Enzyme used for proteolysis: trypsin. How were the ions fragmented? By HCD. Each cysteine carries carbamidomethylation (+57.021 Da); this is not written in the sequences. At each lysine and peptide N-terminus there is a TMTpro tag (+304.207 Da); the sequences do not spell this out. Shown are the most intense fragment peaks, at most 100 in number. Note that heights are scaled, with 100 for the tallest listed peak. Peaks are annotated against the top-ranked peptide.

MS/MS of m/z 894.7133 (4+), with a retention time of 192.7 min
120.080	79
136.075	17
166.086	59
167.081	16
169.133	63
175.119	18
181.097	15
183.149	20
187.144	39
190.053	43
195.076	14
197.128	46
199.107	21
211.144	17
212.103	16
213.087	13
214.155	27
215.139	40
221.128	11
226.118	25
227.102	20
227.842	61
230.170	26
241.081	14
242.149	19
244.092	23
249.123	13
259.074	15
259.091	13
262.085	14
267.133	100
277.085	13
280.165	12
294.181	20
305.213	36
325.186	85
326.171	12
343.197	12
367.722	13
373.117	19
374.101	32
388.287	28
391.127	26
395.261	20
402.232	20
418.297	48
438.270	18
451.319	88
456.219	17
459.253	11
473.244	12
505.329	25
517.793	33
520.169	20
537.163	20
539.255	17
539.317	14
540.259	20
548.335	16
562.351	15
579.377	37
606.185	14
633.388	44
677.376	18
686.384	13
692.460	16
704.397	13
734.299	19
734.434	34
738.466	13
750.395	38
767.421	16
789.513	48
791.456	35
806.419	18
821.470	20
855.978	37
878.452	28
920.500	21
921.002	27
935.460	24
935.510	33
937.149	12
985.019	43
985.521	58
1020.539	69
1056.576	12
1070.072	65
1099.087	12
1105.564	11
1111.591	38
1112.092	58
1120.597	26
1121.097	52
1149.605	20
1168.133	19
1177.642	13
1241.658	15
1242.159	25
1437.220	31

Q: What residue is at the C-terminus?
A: Phenylalanine, written F.

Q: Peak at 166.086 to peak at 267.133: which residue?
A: Difference 101.047, in line with threonine (T) (residue mass 101.048).

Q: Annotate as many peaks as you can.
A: 120.080 [imm. F], 166.086 [y1], 249.123 [y2-18], 267.133 [y2], 305.213 [whole tag], 325.186 [int PVQ], 326.171 [int EPV], 343.197 [int QLT], 373.117 [int EM(ox)N-18], 391.127 [int EM(ox)N], 418.297 [b1], 438.270 [int PVQL], 505.329 [b2], 520.169 [int EM(ox)NE], 539.317 [int PVQLT], 633.388 [b3], 677.376 [int DKE], 686.384 [y6-18], 704.397 [y6], 734.434 [b4], 791.456 [b9(2+)], 806.419 [int DKEE], 821.470 [b5], 855.978 [b10(2+)], 920.500 [b11(2+)], 921.002 [b11(2+)+i], 935.510 [b6], 985.019 [b12(2+)], 985.521 [b12(2+)+i], 1020.539 [b13(2+)], 1070.072 [b14(2+)], 1111.591 [b15-18(2+)], 1112.092 [b15-17(2+)], 1120.597 [b15(2+)], 1121.097 [b15(2+)+i], 1149.605 [b8], 1168.133 [b16-18(2+)], 1241.658 [b17(2+)], 1242.159 [b17(2+)+i]

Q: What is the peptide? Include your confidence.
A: LSQTSNVDKEEEAVTIEM(ox)NEPVQLTF
Match probability: 99%

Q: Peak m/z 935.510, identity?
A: Peak at m/z 935.510, assigned b6: the first 6 residues (LSQTSN), charge 1+.

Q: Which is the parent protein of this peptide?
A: Proliferating cell nuclear antigen (PCNA, P12004), residues 182 to 207.

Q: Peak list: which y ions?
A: y1, y2 and y6.